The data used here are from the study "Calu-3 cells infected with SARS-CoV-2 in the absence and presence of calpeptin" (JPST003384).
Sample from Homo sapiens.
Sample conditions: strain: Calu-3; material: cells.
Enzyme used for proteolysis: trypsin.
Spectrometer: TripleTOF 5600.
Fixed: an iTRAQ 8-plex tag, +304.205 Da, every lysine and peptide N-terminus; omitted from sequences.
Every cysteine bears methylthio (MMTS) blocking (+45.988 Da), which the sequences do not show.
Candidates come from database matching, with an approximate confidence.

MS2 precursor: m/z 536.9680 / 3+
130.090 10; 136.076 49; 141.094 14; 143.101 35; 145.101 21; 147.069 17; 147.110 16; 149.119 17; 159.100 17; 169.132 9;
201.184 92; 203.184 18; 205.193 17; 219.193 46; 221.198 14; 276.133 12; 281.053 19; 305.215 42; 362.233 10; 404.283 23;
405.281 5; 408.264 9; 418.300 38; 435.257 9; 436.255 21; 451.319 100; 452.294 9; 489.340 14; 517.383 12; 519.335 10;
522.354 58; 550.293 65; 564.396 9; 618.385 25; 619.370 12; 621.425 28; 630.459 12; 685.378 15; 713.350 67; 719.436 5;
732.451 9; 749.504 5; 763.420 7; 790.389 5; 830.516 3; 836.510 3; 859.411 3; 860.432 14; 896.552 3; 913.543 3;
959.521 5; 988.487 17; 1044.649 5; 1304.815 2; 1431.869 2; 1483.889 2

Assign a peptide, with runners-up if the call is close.
- MNYFQVAK - probable, 90%

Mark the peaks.
136.076,imm. Y
276.133,int(FQ)
305.215,whole tag
408.264,a1
436.255,b1
451.319,y1
522.354,y2
550.293,b2
621.425,y3
685.378,a3
713.350,b3
732.451,y4-NH3
860.432,b4
896.552,y5
988.487,b5

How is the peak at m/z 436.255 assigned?
The peak at m/z 436.255 is the ion b1, which here means the first residue (M), charge 1+.